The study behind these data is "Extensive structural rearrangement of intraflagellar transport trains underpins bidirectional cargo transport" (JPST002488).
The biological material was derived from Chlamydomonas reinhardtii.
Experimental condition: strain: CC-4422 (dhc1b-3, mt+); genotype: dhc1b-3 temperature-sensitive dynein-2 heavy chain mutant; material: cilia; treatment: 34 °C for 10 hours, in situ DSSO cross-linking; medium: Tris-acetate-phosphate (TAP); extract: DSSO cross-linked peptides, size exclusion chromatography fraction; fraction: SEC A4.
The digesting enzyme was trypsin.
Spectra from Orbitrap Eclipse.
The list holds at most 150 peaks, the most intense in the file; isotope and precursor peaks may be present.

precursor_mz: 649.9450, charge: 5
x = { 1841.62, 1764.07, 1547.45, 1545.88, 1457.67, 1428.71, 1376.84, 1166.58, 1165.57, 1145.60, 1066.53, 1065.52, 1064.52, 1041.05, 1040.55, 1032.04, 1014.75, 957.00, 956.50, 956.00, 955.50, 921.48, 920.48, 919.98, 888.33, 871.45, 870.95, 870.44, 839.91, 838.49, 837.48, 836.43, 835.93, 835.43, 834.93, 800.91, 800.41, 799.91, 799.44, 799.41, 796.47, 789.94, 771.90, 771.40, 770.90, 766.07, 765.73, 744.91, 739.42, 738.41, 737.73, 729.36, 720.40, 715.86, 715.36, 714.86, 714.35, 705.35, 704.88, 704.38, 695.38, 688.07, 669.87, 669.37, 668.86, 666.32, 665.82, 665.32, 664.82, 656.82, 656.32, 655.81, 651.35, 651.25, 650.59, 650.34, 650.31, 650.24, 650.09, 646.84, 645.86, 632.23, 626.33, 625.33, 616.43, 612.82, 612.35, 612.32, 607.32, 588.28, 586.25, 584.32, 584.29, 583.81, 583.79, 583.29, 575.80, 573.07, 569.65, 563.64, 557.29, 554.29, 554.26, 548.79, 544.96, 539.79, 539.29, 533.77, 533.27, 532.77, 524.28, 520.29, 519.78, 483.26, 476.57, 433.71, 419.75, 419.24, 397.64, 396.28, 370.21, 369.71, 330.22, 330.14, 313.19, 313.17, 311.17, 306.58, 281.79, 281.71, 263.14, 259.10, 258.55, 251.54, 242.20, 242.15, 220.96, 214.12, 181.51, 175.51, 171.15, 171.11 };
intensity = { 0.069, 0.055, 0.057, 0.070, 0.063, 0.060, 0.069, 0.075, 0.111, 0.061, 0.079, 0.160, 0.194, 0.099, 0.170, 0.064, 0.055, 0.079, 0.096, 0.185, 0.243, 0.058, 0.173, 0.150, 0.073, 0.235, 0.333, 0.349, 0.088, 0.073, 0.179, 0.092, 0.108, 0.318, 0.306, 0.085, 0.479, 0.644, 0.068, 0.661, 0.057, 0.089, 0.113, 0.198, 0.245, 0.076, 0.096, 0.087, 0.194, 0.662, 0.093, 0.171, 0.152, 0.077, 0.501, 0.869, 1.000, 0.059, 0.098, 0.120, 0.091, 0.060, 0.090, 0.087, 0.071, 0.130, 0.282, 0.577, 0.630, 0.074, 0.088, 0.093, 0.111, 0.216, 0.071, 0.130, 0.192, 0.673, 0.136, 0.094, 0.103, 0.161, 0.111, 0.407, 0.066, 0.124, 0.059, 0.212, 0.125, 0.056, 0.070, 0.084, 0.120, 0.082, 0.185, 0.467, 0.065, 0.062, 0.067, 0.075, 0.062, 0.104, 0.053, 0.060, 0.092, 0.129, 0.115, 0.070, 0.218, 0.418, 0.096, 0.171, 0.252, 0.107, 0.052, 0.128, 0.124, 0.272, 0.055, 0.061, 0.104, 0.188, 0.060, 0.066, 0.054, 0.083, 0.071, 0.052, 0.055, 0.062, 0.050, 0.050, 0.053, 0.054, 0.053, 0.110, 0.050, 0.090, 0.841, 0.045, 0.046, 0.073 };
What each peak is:
  729.36 y9+
  433.71 y10++
  1064.52 y12+
  532.77 y12++
  1165.57 y13+
  583.29 y13++
  664.82 y14++
  714.35 y15++
  476.57 y15+++
  770.90 y16++
  799.41 y17++
  834.93 y18++
  870.44 y19++
  919.98 y20++
  955.50 y21++
  1040.55 y23++
  765.73 y26+++
  483.26 b6+
  554.29 b7+
  625.33 b8+
  738.41 b9+
  837.48 b10+
  655.81 y14-H2O++
  705.35 y15-H2O++
  1032.04 y23-NH3++
  607.32 b8-H2O+
  720.40 b9-H2O+
  171.11 a2+
  242.15 a3+
  214.12 internal-VN
  259.10 internal-NSG
  263.14 internal-VY
  311.17 internal-PAAA
  313.19 internal-AGIA
  330.14 internal-NSGA
  533.27 y12++ isotope
  533.77 y12++ 2nd isotope
  583.79 y13++ isotope
  584.29 y13++ 2nd isotope
  626.33 b8+ isotope
  656.32 y14-H2O++ isotope
  656.82 y14-H2O++ 2nd isotope
  665.32 y14++ isotope
  665.82 y14++ 2nd isotope
  666.32 y14++ 3rd isotope
  714.86 y15++ isotope
  715.36 y15++ 2nd isotope
  715.86 y15++ 3rd isotope
  739.42 b9+ isotope
  766.07 y26+++ isotope
  771.40 y16++ isotope
  771.90 y16++ 2nd isotope
  799.91 y17++ isotope
  800.41 y17++ 2nd isotope
  800.91 y17++ 3rd isotope
  835.43 y18++ isotope
  835.93 y18++ 2nd isotope
  836.43 y18++ 3rd isotope
  838.49 b10+ isotope
  870.95 y19++ isotope
  871.45 y19++ 2nd isotope
  920.48 y20++ isotope
  956.00 y21++ isotope
  956.50 y21++ 2nd isotope
  957.00 y21++ 3rd isotope
  1041.05 y23++ isotope
  1065.52 y12+ isotope
  1066.53 y12+ 2nd isotope
  1166.58 y13+ isotope
Best match: TPAAAAAALVNSGAGIAVAAGIVYTPTHGSGPGGAAR
Confidence: near certain, 98%
Mods: none
Chemical formula: C141H229N43O45
Calculated monoisotopic mass: 3244.6953 Da
Share of listed intensity explained: 65%
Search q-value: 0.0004
Protein match: RING-type domain-containing protein (CHLRE_11g467675v5, A0A2K3D7N2)
Residues: 1078-1114
Species: Chlamydomonas reinhardtii